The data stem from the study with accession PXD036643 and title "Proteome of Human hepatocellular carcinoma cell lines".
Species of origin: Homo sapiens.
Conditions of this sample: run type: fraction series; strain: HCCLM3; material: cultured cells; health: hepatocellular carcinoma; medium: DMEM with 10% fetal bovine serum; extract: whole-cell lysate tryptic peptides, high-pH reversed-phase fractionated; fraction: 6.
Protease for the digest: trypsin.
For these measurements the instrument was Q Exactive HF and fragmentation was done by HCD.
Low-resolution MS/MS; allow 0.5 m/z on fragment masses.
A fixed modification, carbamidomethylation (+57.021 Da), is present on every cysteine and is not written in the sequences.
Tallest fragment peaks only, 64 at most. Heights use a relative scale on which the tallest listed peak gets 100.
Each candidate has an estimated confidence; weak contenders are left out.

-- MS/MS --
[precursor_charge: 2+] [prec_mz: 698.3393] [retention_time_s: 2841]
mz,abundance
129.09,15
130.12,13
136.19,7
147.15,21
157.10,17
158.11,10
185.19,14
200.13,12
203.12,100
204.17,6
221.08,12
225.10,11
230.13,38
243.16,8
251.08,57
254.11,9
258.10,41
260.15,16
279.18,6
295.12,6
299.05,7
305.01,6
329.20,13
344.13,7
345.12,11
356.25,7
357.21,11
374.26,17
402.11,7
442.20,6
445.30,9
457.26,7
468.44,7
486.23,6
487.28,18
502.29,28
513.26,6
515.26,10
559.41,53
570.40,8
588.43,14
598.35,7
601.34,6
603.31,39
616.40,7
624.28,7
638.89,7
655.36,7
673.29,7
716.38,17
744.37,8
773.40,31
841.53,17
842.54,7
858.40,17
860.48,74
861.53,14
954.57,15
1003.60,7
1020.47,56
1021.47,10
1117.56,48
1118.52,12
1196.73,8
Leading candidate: FMPCSGLTGANIK, probability 0.50; FMPCSGLTGANLK, probability 0.50
Precursor neutral mass: 1394.664 Da
Assignments (first sequence):
y1 +K 147.15
y2 +I 260.15
y3 +N 374.26
y4 +A 445.30
y5 +G 502.29
y6 +T 603.31
y7 +L 716.38
y8 +G 773.40
y9 +S 860.48
y10 +C 1020.47
y11 +P 1117.56
y11 2+ 559.41
b2 +FM 279.18
y1-H2O 129.09
y2-NH3 243.16
y3-H2O 356.25
y3-NH3 357.21
y10-NH3 1003.60
a2 251.08
y9 13C 861.53
y10 13C 1021.47
y11 13C 1118.52